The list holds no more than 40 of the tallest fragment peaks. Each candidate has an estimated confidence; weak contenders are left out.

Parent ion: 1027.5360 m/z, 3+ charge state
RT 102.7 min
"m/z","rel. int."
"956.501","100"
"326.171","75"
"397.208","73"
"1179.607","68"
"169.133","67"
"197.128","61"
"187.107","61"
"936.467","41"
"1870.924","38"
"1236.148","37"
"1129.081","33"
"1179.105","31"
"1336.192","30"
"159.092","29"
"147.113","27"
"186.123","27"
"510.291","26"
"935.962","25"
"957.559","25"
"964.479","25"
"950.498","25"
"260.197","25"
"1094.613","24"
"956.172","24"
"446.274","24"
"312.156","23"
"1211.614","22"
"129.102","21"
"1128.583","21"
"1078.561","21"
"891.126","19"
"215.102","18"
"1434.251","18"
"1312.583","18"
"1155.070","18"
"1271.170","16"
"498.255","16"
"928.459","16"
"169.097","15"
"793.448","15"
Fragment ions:
mz,ion
147.113,y1
260.197,y2
446.274,y3
957.559,y8
1094.613,y9
1870.924,y15
935.962,y15(2+)
1128.583,y18(2+)
1179.105,y19(2+)
1271.170,y21(2+)
956.172,y24(3+)
215.102,b2
312.156,b3
129.102,y1-H2O
928.459,b16-H2O(2+)
187.107,a2
326.171,internal PVE
397.208,internal PVEA
510.291,internal PVEAL
159.092,imm. W
936.467,y15(2+) 13C
1129.081,y18(2+) 13C
1179.607,y19(2+) 13C
Call: DVPVEALTTVK(cam)PYC(cam)NEIHAQAQLWLK (confidence 35%)

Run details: Digestion was done with trypsin. MS2 spectra: HCD, acquired on Orbitrap Exploris 480.